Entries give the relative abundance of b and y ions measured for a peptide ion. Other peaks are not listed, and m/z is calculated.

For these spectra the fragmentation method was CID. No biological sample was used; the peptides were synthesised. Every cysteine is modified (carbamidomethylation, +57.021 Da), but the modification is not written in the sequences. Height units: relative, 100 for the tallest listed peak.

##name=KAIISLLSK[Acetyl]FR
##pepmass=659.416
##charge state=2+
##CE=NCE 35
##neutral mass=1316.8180
| MZ | Height | annotation |
| :-: | :-: | :-: |
| 200.139 | 2 | b2 |
| 313.223 | 13 | b3 |
| 313.715 | 2 | b6++ |
| 322.187 | 10 | y2 |
| 403.250 | 2 | y6++ |
| 413.773 | 2 | b8++ |
| 426.307 | 25 | b4 |
| 492.293 | 17 | y3 |
| 503.308 | 1 | y8++ |
| 513.340 | 11 | b5 |
| 572.360 | 2 | b10++ |
| 579.325 | 55 | y4 |
| 595.369 | 3 | y10++ |
| 626.424 | 26 | b6 |
| 692.409 | 52 | y5 |
| 739.508 | 29 | b7 |
| 805.493 | 32 | y6 |
| 826.540 | 9 | b8 |
| 892.525 | 100 | y7 |
| 996.645 | 8 | b9 |
| 1005.609 | 53 | y8 |
| 1118.693 | 30 | y9 |
| 1143.714 | 8 | b10 |
| 1189.730 | 33 | y10 |

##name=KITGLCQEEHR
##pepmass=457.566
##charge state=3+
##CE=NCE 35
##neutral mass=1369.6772
| MZ | Height | annotation |
| :-: | :-: | :-: |
| 156.593 | 2 | y2++ |
| 175.119 | 3 | y1 |
| 242.186 | 2 | b2 |
| 312.178 | 7 | y2 |
| 337.189 | 1 | b6++ |
| 343.234 | 2 | b3 |
| 349.664 | 2 | y5++ |
| 400.255 | 1 | b4 |
| 401.218 | 1 | b7++ |
| 429.680 | 9 | y6++ |
| 441.220 | 11 | y3 |
| 486.222 | 3 | y7++ |
| 513.340 | 9 | b5 |
| 514.733 | 11 | y8++ |
| 530.261 | 2 | b9++ |
| 565.256 | 100 | y9++ |
| 570.263 | 13 | y4 |
| 598.790 | 4 | b10++ |
| 621.798 | 82 | y10++ |
| 673.370 | 3 | b6 |
| 698.322 | 8 | y5 |
| 801.429 | 1 | b7 |
| 858.352 | 2 | y6 |

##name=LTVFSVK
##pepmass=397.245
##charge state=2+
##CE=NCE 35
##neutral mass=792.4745
| MZ | Height | annotation |
| :-: | :-: | :-: |
| 215.139 | 35 | b2 |
| 290.179 | 2 | y5++ |
| 333.213 | 4 | y3 |
| 480.282 | 18 | y4 |
| 579.350 | 100 | y5 |
| 680.398 | 19 | y6 |

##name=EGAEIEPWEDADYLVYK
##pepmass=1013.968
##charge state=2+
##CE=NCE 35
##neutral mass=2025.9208
| MZ | Height | annotation |
| :-: | :-: | :-: |
| 310.176 | 2 | y2 |
| 387.151 | 3 | b4 |
| 409.245 | 3 | y3 |
| 500.235 | 5 | b5 |
| 522.329 | 3 | y4 |
| 629.278 | 14 | b6 |
| 685.392 | 5 | y5 |
| 699.832 | 6 | y11++ |
| 764.354 | 2 | y12++ |
| 800.419 | 3 | y6 |
| 871.456 | 4 | y7 |
| 885.417 | 1 | y14++ |
| 912.410 | 2 | b8 |
| 986.483 | 10 | y8 |
| 1041.452 | 2 | b9 |
| 1115.526 | 7 | y9 |
| 1156.479 | 1 | b10 |
| 1301.605 | 4 | y10 |
| 1342.543 | 2 | b12 |
| 1398.658 | 100 | y11 |
| 1505.607 | 2 | b13 |
| 1527.700 | 26 | y12 |
| 1618.691 | 2 | b14 |
| 1640.784 | 5 | y13 |
| 1717.759 | 3 | b15 |

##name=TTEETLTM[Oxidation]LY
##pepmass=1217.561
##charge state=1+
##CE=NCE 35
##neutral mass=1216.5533
| MZ | Height | annotation |
| :-: | :-: | :-: |
| 442.201 | 3 | y3 |
| 461.188 | 3 | b4 |
| 543.248 | 13 | y4 |
| 562.235 | 3 | b5 |
| 656.332 | 6 | y5 |
| 675.320 | 13 | b6 |
| 757.380 | 9 | y6 |
| 776.367 | 12 | b7 |
| 886.423 | 5 | y7 |
| 923.403 | 33 | b8 |
| 1015.465 | 4 | y8 |
| 1036.487 | 100 | b9 |

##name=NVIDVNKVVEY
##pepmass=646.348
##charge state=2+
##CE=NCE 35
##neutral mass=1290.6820
| MZ | Height | annotation |
| :-: | :-: | :-: |
| 182.081 | 2 | y1 |
| 214.119 | 9 | b2 |
| 311.124 | 22 | y2 |
| 327.203 | 11 | b3 |
| 392.222 | 2 | b7++ |
| 410.192 | 14 | y3 |
| 442.230 | 11 | b4 |
| 483.251 | 3 | y8++ |
| 491.290 | 11 | b9++ |
| 509.261 | 3 | y4 |
| 539.793 | 3 | y9++ |
| 541.298 | 22 | b5 |
| 555.811 | 69 | b10++ |
| 637.356 | 7 | y5 |
| 655.341 | 8 | b6 |
| 751.398 | 12 | y6 |
| 783.436 | 7 | b7 |
| 850.467 | 6 | y7 |
| 882.504 | 41 | b8 |
| 965.494 | 22 | y8 |
| 981.573 | 100 | b9 |
| 1078.578 | 32 | y9 |
| 1110.615 | 27 | b10 |

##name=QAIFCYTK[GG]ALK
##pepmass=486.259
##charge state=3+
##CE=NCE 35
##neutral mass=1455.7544
| MZ | Height | annotation |
| :-: | :-: | :-: |
| 147.113 | 8 | y1 |
| 200.103 | 2 | b2 |
| 260.197 | 12 | y2 |
| 287.190 | 6 | y4++ |
| 313.187 | 3 | b3 |
| 331.234 | 18 | y3 |
| 337.713 | 29 | y5++ |
| 419.245 | 35 | y6++ |
| 460.255 | 8 | b4 |
| 499.260 | 53 | y7++ |
| 563.771 | 3 | b8++ |
| 572.795 | 76 | y8++ |
| 573.372 | 100 | y4 |
| 599.290 | 4 | b9++ |
| 620.286 | 6 | b5 |
| 629.337 | 30 | y9++ |
| 655.832 | 21 | b10++ |
| 664.855 | 4 | y10++ |
| 674.420 | 37 | y5 |
| 783.349 | 2 | b6 |
| 837.483 | 15 | y6 |
| 884.397 | 1 | b7 |
| 997.514 | 1 | y7 |

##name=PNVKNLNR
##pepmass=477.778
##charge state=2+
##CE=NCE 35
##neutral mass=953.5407
| MZ | Height | annotation |
| :-: | :-: | :-: |
| 175.119 | 8 | y1 |
| 212.103 | 100 | b2 |
| 289.162 | 12 | y2 |
| 311.171 | 52 | b3 |
| 322.696 | 2 | y5++ |
| 372.230 | 10 | y6++ |
| 402.246 | 18 | y3 |
| 429.251 | 63 | y7++ |
| 439.266 | 18 | b4 |
| 516.289 | 91 | y4 |
| 553.309 | 4 | b5 |
| 644.384 | 97 | y5 |
| 666.393 | 5 | b6 |
| 743.452 | 79 | y6 |
| 780.436 | 8 | b7 |
| 857.495 | 9 | y7 |

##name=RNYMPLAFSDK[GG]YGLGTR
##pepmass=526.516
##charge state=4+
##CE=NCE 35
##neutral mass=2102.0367
| MZ | Height | annotation |
| :-: | :-: | :-: |
| 175.119 | 2 | y1 |
| 223.640 | 3 | y4++ |
| 252.150 | 3 | y5++ |
| 271.151 | 1 | b2 |
| 276.167 | 3 | y2 |
| 283.131 | 7 | b4++ |
| 331.658 | 31 | b5++ |
| 333.188 | 49 | y3 |
| 341.845 | 1 | y8+++ |
| 370.856 | 2 | y9+++ |
| 388.200 | 23 | b6++ |
| 419.879 | 10 | y10+++ |
| 423.718 | 33 | b7++ |
| 434.215 | 25 | b3 |
| 443.558 | 9 | y11+++ |
| 446.272 | 10 | y4 |
| 454.751 | 8 | y7++ |
| 479.903 | 5 | b11+++ |
| 481.253 | 5 | y12+++ |
| 497.252 | 23 | b8++ |
| 503.294 | 23 | y5 |
| 512.265 | 28 | y8++ |
| 513.604 | 100 | y13+++ |
| 534.257 | 2 | b12+++ |
| 540.768 | 7 | b9++ |
| 553.265 | 10 | b13+++ |
| 555.781 | 36 | y9++ |
| 557.284 | 4 | y14+++ |
| 565.255 | 49 | b4 |
| 590.959 | 33 | b14+++ |
| 598.282 | 4 | b10++ |
| 609.966 | 6 | b15+++ |
| 629.315 | 96 | y10++ |
| 643.649 | 1 | b16+++ |
| 649.652 | 8 | y16+++ |
| 662.308 | 2 | b5 |
| 664.833 | 93 | y11++ |
| 666.357 | 14 | y6 |
| 719.351 | 13 | b11++ |
| 721.375 | 11 | y12++ |
| 769.902 | 36 | y13++ |
| 775.392 | 16 | b6 |
| 800.882 | 5 | b12++ |
| 829.393 | 18 | b13++ |
| 846.429 | 12 | b7 |
| 908.495 | 1 | y7 |
| 993.497 | 1 | b8 |

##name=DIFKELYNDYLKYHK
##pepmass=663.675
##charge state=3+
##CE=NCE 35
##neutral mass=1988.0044
| MZ | Height | annotation |
| :-: | :-: | :-: |
| 229.118 | 5 | b2 |
| 252.644 | 1 | b4++ |
| 284.172 | 6 | y2 |
| 317.166 | 1 | b5++ |
| 373.708 | 2 | b6++ |
| 376.187 | 3 | b3 |
| 426.242 | 1 | y6++ |
| 447.235 | 16 | y3 |
| 455.239 | 2 | b7++ |
| 483.756 | 45 | y7++ |
| 504.282 | 4 | b4 |
| 512.261 | 1 | b8++ |
| 540.777 | 9 | y8++ |
| 569.774 | 2 | b9++ |
| 575.330 | 2 | y4 |
| 622.309 | 14 | y9++ |
| 633.324 | 6 | b5 |
| 651.306 | 12 | b10++ |
| 678.851 | 10 | y10++ |
| 688.414 | 1 | y5 |
| 707.848 | 1 | b11++ |
| 743.372 | 19 | y11++ |
| 746.408 | 11 | b6 |
| 771.896 | 3 | b12++ |
| 807.420 | 52 | y12++ |
| 851.477 | 2 | y6 |
| 853.427 | 2 | b13++ |
| 880.954 | 100 | y13++ |
| 909.472 | 5 | b7 |
| 921.957 | 12 | b14++ |
| 937.496 | 2 | y14++ |
| 966.504 | 5 | y7 |
| 1080.547 | 7 | y8 |
| 1243.611 | 2 | y9 |
| 1301.605 | 2 | b10 |

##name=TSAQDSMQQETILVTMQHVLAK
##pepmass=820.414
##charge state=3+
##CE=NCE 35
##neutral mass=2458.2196
| MZ | Height | annotation |
| :-: | :-: | :-: |
| 331.234 | 2 | y3 |
| 388.183 | 3 | b4 |
| 430.302 | 2 | y4 |
| 464.258 | 2 | y8++ |
| 503.210 | 6 | b5 |
| 567.361 | 4 | y5 |
| 570.334 | 2 | y10++ |
| 590.242 | 2 | b6 |
| 626.876 | 2 | y11++ |
| 677.400 | 2 | y12++ |
| 695.420 | 3 | y6 |
| 721.282 | 2 | b7 |
| 741.921 | 3 | y13++ |
| 805.950 | 6 | y14++ |
| 826.460 | 2 | y7 |
| 849.341 | 1 | b8 |
| 869.980 | 20 | y15++ |
| 927.508 | 13 | y8 |
| 935.500 | 27 | y16++ |
| 979.016 | 62 | y17++ |
| 1026.576 | 6 | y9 |
| 1036.529 | 100 | y18++ |
| 1065.004 | 2 | b19++ |
| 1100.559 | 29 | y19++ |
| 1106.442 | 1 | b10 |
| 1121.546 | 2 | b20++ |
| 1136.077 | 22 | y20++ |
| 1139.661 | 6 | y10 |
| 1179.593 | 1 | y21++ |

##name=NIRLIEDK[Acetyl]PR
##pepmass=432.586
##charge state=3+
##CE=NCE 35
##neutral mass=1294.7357
| MZ | Height | annotation |
| :-: | :-: | :-: |
| 175.119 | 1 | y1 |
| 221.642 | 1 | y3++ |
| 228.134 | 11 | b2 |
| 272.172 | 28 | y2 |
| 279.156 | 7 | y4++ |
| 305.705 | 11 | b5++ |
| 343.677 | 10 | y5++ |
| 370.227 | 19 | b6++ |
| 384.235 | 2 | b3 |
| 400.219 | 3 | y6++ |
| 442.277 | 5 | y3 |
| 456.761 | 3 | y7++ |
| 497.319 | 11 | b4 |
| 512.793 | 15 | b8++ |
| 534.812 | 100 | y8++ |
| 557.304 | 27 | y4 |
| 591.354 | 7 | y9++ |
| 610.404 | 12 | b5 |
| 686.347 | 26 | y5 |
| 739.446 | 3 | b6 |
| 854.473 | 1 | b7 |